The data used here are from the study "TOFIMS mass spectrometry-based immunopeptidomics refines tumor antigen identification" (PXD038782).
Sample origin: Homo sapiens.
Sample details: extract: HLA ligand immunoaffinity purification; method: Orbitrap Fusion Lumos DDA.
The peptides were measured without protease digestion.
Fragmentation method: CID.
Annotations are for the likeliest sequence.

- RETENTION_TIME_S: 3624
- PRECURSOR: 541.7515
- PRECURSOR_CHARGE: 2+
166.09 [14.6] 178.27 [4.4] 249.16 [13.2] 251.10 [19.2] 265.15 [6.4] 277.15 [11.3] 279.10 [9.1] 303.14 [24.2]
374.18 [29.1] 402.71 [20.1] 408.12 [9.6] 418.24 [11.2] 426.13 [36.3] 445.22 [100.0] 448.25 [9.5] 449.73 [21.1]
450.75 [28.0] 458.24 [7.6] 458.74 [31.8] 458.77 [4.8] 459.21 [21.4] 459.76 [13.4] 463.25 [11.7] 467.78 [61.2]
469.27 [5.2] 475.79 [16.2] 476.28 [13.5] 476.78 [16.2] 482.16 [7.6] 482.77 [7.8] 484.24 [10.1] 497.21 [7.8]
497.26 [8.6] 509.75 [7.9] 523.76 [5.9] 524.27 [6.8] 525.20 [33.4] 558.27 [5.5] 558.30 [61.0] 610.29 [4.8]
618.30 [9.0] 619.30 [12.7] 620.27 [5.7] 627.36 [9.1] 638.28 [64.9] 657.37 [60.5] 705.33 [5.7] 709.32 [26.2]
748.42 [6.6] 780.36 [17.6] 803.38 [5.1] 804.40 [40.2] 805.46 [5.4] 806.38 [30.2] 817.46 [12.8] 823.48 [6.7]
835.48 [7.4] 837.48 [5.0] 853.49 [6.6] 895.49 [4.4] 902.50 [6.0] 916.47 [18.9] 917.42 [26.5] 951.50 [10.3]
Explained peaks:
166.09 → y1 +F
303.14 → y2 +H
374.18 → y3 +A
445.22 → y4 +A
558.30 → y5 +L
657.37 → y6 +V
804.40 → y7 +M(+15.99)
402.71 → y7^2
484.24 → y8^2 +Y
279.10 → b2 +DY
426.13 → b3 +M(+15.99)
525.20 → b4 +V
638.28 → b5 +L
709.32 → b6 +A
780.36 → b7 +A
917.42 → b8 +H
459.21 → b8^2
408.12 → b3-H2O
251.10 → a2
497.21 → a4
610.29 → a5
509.75 → p-CH4SO^2
Candidate sequences: {"DYM(+15.99)VLAAHF": "99%"}
Monoisotopic mass: 1081.4903 Da
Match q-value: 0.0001
Residues whose order the peaks leave open: none